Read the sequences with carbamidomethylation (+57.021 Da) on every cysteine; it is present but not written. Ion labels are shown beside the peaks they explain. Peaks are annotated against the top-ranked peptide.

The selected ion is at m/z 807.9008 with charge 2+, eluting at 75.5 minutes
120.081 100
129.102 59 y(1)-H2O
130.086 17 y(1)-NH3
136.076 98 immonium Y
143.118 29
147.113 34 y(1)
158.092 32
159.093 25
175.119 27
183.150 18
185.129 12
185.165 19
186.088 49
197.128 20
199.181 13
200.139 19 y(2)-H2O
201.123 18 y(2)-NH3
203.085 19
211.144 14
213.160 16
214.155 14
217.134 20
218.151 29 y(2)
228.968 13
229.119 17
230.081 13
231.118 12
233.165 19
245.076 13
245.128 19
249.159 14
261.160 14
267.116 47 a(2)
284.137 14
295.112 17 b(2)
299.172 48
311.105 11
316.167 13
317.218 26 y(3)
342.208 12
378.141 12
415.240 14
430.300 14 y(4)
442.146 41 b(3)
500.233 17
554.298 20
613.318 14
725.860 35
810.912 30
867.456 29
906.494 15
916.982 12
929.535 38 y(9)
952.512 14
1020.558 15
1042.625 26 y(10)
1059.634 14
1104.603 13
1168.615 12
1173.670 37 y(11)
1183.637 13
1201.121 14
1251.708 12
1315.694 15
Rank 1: MYM(ox)MLDEALAIVAK
Certainty: 0.80
Not ruled out: M(ox)YMMLDEALAIVAK (prob. 0.20)
The site of the modification is ambiguous.

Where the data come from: The sample: organism: Metallosphaera javensis; material: whole cells; treatment: none (host monoculture). Cleaved with trypsin. Instrument: Orbitrap Exploris 480, HCD.